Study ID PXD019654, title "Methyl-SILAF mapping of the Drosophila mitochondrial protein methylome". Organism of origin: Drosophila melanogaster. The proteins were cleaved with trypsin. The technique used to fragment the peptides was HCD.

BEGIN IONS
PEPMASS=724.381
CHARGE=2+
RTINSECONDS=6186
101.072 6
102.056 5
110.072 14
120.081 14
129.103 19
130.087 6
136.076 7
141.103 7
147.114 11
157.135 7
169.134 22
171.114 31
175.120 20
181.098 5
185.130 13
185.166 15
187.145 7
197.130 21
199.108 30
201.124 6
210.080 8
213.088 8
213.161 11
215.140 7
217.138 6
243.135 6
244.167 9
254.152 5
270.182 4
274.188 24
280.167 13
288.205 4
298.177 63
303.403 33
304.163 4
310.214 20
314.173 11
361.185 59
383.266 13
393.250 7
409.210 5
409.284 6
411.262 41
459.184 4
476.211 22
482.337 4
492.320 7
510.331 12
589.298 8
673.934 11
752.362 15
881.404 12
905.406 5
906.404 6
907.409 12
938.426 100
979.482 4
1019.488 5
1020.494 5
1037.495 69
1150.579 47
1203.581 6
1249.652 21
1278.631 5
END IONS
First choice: TPVLVGEYLN(+0.98)GER
Confidence: 0.98
PTMs: deamidation on N10
Chemical formula: C64H102N16O22
Calculated mass: 1446.7355 Da
Bond coverage: 11 of 12
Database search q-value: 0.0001
Species: Drosophila melanogaster
Precursor neutral mass: 1446.747 Da
Residues whose order the peaks leave open: T1-P2
Labelled peaks:
938.426: y8+
1037.495: y9+
298.177: b3+
361.185: y3+
1150.579: y10+
411.262: b4+
171.114: a2+
199.108: b2+
476.211: y4+
169.134: internal PV-CO
1249.652: y11+
197.130: internal PV
310.214: internal PVL
175.120: y1+
752.362: y6+
185.166: internal VL-CO
280.167: b3-H2O+
383.266: a4+
881.404: y7+
510.331: b5+
213.161: internal VL
589.298: y5+
393.250: b4-H2O+
136.076: Imm-Y
492.320: b5-H2O+
409.284: internal PVLV
1020.494: y9-H2O+ isotope
1019.488: y9-H2O+
102.056: Imm-E
181.098: b2-H2O+
482.337: a5+
459.184: y4-NH3+
270.182: a3+
304.163: y2+